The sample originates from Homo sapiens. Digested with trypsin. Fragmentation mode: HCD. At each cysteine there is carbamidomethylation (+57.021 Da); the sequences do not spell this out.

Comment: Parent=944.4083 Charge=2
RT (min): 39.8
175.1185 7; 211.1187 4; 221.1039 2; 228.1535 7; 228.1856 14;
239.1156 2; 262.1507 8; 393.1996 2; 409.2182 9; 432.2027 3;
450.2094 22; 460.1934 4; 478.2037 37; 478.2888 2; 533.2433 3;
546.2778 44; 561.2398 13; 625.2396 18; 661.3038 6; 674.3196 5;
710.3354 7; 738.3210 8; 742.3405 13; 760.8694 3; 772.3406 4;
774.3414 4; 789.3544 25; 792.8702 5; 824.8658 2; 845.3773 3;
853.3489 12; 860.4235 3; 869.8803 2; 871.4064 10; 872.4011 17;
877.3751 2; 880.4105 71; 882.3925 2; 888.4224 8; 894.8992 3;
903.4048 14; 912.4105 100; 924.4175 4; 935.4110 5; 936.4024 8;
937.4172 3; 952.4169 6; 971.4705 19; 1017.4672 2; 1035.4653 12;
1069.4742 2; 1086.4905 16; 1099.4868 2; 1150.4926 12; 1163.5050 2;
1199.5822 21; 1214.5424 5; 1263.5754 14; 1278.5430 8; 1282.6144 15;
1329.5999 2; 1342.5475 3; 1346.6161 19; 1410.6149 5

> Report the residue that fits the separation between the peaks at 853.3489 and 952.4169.
With a residue mass of 99.0684, valine (V) matches the gap of 99.0680.

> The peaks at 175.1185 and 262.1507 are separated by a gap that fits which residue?
Subtraction gives 87.0322, which matches the residue mass of serine (S) (87.0320).

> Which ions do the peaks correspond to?
175.1185 -> y1 | 262.1507 -> y2 | 409.2182 -> y3 | 546.2778 -> y4 | 661.3038 -> y5 | 936.4024 -> y7 | 1035.4653 -> y8 | 1150.4926 -> y9 | 1263.5754 -> y10 | 1410.6149 -> y11 | 774.3414 -> y12^2 | 824.8658 -> y13^2 | 478.2037 -> b4 | 625.2396 -> b5 | 738.3210 -> b6 | 853.3489 -> b7 | 952.4169 -> b8 | 1342.5475 -> b11 | 772.3406 -> y6-17 | 872.4011 -> y7-64 | 971.4705 -> y8-64 | 1086.4905 -> y9-64 | 1199.5822 -> y10-64 | 1346.6161 -> y11-64 | 742.3405 -> y12-64^2 | 460.1934 -> b4-18 | 561.2398 -> b5-64 | 674.3196 -> b6-64 | 789.3544 -> b7-64 | 888.4224 -> b8-64 | 1163.5050 -> b10-64 | 1278.5430 -> b11-64 | 450.2094 -> a4 | 924.4175 -> a8 | 912.4105 -> precursor-64^2 | 935.4110 -> precursor-18^2

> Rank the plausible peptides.
- [Gln->pyro-Glu]-QQTHM[Oxidation]LDVM[Oxidation]QDHFSR (prob. 0.99)